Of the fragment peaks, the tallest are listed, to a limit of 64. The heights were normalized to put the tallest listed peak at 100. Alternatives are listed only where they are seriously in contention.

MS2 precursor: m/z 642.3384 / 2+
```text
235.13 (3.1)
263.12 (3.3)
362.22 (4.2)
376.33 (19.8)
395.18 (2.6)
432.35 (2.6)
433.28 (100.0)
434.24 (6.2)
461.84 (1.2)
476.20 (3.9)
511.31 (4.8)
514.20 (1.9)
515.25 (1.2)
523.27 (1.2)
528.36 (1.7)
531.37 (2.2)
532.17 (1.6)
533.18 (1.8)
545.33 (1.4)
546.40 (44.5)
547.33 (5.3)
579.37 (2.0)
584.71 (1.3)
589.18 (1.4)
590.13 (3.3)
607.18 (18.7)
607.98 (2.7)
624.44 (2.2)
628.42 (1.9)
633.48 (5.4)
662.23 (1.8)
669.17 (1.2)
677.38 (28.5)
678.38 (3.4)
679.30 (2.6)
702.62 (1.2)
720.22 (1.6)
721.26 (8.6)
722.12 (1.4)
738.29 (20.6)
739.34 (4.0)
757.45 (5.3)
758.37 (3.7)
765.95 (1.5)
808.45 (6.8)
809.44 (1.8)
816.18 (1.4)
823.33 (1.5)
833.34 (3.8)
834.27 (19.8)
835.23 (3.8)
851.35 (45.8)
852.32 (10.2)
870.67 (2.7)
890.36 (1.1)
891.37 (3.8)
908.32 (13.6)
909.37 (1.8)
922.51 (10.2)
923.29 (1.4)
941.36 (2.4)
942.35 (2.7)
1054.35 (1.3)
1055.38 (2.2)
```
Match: DFVNMMLGK[TMT6plex]
Conf.: 0.99
Mods: a TMT 6/10/11-plex tag on K9
Formula: C54[13C]4H95N12[15N]O15S2
Monoisotopic mass: 1282.6617 Da
Share of listed intensity explained: 87%
Cleavages seen: 7 of 8
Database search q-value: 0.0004
From protein: Allograft inflammatory factor 1-like (AIF1L, Q9BQI0)
Residues the ladder does not order: D1-F2
Interpreted peaks:
```text
235.13 (3.1) "a2"
263.12 (3.3) "b2"
362.22 (4.2) "b3"
376.33 (19.8) "y1"
395.18 (2.6) "?"
432.35 (2.6) "?"
433.28 (100.0) "y2"
434.24 (6.2) "y2 isotope"
461.84 (1.2) "?"
476.20 (3.9) "b4"
511.31 (4.8) "y7++"
514.20 (1.9) "?"
515.25 (1.2) "?"
523.27 (1.2) "?"
528.36 (1.7) "?"
531.37 (2.2) "?"
532.17 (1.6) "?"
533.18 (1.8) "?"
545.33 (1.4) "?"
546.40 (44.5) "y3"
547.33 (5.3) "y3 isotope"
579.37 (2.0) "?"
584.71 (1.3) "?"
589.18 (1.4) "?"
590.13 (3.3) "b5-NH3"
607.18 (18.7) "b5"
607.98 (2.7) "b5 isotope"
624.44 (2.2) "?"
628.42 (1.9) "?"
633.48 (5.4) "p-H2O++"
662.23 (1.8) "?"
669.17 (1.2) "?"
677.38 (28.5) "y4"
678.38 (3.4) "y4 isotope"
679.30 (2.6) "?"
702.62 (1.2) "?"
720.22 (1.6) "?"
721.26 (8.6) "b6-NH3"
722.12 (1.4) "b6-NH3 isotope"
738.29 (20.6) "b6"
739.34 (4.0) "b6 isotope"
757.45 (5.3) "?"
758.37 (3.7) "?"
765.95 (1.5) "?"
808.45 (6.8) "y5"
809.44 (1.8) "y5 isotope"
816.18 (1.4) "?"
823.33 (1.5) "?"
833.34 (3.8) "b7-H2O"
834.27 (19.8) "b7-NH3"
835.23 (3.8) "b7-NH3 isotope"
851.35 (45.8) "b7"
852.32 (10.2) "b7 isotope"
870.67 (2.7) "?"
890.36 (1.1) "?"
891.37 (3.8) "b8-NH3"
908.32 (13.6) "b8"
909.37 (1.8) "b8 isotope"
922.51 (10.2) "y6"
923.29 (1.4) "?"
941.36 (2.4) "?"
942.35 (2.7) "?"
1054.35 (1.3) "?"
1055.38 (2.2) "?"
```

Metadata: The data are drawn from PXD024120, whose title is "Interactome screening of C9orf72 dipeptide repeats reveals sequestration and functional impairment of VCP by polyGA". organism=Homo sapiens. Sample conditions: strain: HEK293T; material: cells; extract: streptavidin pull-down of biotinylated proteins; mixed conditions: BioID2 alone, BioID2-polyGP, -polyGA, -polyPA, -polyGR, -polyPR, pools. The proteins underwent trypsin digestion. Acquisition: CID on Orbitrap Fusion Lumos. Fragments were measured at unit resolution, so match them within 0.5 m/z.